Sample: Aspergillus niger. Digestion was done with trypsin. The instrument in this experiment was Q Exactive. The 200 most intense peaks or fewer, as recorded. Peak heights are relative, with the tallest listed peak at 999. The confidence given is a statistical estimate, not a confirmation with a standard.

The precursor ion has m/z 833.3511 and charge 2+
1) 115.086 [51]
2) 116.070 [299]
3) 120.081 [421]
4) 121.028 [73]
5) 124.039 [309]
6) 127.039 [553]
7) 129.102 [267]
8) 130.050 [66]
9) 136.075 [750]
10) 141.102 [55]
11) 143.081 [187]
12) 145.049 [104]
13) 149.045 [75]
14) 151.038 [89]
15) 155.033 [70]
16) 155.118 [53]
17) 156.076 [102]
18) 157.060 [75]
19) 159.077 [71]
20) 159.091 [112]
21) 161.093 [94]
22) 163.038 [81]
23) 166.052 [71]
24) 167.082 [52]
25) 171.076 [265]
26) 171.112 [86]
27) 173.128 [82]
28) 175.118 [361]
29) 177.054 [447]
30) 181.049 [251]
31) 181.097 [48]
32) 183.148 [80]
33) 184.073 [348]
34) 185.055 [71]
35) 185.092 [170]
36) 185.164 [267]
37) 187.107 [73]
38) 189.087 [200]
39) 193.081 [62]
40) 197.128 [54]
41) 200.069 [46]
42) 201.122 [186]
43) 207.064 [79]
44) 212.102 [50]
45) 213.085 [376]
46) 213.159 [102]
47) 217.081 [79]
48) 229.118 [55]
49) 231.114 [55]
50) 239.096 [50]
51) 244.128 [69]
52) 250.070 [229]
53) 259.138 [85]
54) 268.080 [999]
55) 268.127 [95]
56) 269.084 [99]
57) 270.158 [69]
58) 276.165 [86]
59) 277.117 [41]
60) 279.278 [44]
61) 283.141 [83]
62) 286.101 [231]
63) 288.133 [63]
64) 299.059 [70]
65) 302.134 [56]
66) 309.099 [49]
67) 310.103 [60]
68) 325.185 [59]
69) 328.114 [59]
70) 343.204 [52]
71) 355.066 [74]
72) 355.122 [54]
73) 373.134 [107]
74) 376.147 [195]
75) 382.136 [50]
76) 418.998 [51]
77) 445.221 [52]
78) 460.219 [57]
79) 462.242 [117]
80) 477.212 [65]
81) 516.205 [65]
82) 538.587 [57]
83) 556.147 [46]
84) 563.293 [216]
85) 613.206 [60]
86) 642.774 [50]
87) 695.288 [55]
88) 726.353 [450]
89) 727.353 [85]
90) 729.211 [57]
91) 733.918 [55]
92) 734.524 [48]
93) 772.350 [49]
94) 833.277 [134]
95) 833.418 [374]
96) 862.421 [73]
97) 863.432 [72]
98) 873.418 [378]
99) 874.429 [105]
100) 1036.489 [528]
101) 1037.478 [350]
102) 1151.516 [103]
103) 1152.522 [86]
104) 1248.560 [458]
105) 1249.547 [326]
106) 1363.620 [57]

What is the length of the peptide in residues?
It contains 13 residues.

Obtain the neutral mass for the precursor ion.
Computed: 1664.688 Da. Method: (m/z − 1.00728) × 2.

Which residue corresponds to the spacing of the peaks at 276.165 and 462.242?
Here the gap is 186.077, a match for tryptophan (W) with its residue mass of 186.079.

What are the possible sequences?
STDNPDYFYTWTR, 0.90

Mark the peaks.
175.118 y1, 276.165 y2, 462.242 y3, 563.293 y4, 726.353 y5, 873.418 y6, 1036.489 y7, 1151.516 y8, 1248.560 y9, 189.087 b2, 259.138 y2-NH3, 445.221 y3-NH3, 171.076 b2-H2O, 286.101 b3-H2O, 613.206 b6-NH3, 161.093 a2, 376.147 int PDY, 120.081 imm(F), 136.075 imm(Y), 159.091 imm(W), 727.353 y5 iso1, 1152.522 y8 iso1

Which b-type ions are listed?
b2.